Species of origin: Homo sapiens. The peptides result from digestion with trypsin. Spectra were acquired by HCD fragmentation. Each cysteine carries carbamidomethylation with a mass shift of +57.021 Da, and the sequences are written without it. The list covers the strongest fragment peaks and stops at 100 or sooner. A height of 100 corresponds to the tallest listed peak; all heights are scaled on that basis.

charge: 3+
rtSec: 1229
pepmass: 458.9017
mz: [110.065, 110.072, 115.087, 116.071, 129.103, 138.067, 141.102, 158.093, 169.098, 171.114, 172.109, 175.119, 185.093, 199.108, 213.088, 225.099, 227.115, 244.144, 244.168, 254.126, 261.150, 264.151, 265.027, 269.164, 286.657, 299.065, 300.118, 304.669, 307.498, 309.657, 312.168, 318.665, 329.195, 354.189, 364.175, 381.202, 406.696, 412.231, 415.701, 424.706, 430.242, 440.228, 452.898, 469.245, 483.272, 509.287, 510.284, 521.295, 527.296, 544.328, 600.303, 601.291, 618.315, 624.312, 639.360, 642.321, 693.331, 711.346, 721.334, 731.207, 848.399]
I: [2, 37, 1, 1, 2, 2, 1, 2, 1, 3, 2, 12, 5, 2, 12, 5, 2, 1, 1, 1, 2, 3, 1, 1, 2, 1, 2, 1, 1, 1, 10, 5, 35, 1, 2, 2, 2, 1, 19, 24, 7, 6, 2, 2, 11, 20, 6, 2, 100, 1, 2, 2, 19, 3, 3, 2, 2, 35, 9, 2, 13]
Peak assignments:
y1 +R	175.12
y3 +PG	329.20
y4 +T	430.24
y5 +P	527.30
y5++	264.15
y6 +D	642.32
b2 +HS	225.10
b3 +R	381.20
b6++ +PAS	318.67
b8 +PD	848.40
b8++	424.71
y1-NH3	158.09
y3-NH3	312.17
y4-H2O	412.23
y5-H2O	509.29
y6-H2O	624.31
b3-NH3	364.18
b6-H2O	618.32
b6-H2O++	309.66
b8-H2O++	415.70
p-H2O+++	452.90
internal-PA-CO	141.10
internal-PA	169.10
internal-PT-CO	171.11
internal-SP	185.09
internal-PT	199.11
internal-PD	213.09
internal-SR	244.14
internal-SPD	300.12
imm H	110.07
Possible sequences:
1. HSRPASPDPTPGR	99%
Mods: none
Formula: C57H91N21O19
Theoretical neutral mass: 1373.6800 Da
Precursor mass error: +2.4 ppm
Matched intensity: 76%
Neutral mass: 1373.683 Da
Residues whose order the peaks leave open: H1-S2, P4-S6, P11-G12